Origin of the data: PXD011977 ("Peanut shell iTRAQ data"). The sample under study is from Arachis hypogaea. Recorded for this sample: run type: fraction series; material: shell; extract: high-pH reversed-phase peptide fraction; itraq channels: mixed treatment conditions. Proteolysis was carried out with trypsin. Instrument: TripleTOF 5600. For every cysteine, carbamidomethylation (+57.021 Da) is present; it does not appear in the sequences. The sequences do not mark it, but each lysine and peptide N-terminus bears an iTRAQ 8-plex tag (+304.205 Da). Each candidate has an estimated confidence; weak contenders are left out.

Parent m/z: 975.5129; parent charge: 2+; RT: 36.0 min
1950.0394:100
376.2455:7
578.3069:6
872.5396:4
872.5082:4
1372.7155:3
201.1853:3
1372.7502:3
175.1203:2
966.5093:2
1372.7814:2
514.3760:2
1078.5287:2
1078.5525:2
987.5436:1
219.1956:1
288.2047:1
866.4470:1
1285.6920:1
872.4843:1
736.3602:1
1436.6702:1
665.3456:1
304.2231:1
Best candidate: ASDSANLDSAAELLIR
Posterior probability: 0.99
Precursor mass error: -13.3 ppm | Matched intensity: 88% | Order not shown by the fragments: S2-D3, N6-L7, S9-E12
Fragment matches: 175.1203 is y(1), 288.2047 is y(2), 376.2455 is b(1), 514.3760 is y(4), 578.3069 is b(3), 665.3456 is b(4), 736.3602 is b(5), 872.5082 is y(8), 966.5093 is parent-H2O++, 987.5436 is y(9), 1078.5287 is b(8), 1285.6920 is y(12), 1372.7502 is y(13), 1436.6702 is b(12), 1950.0394 is parent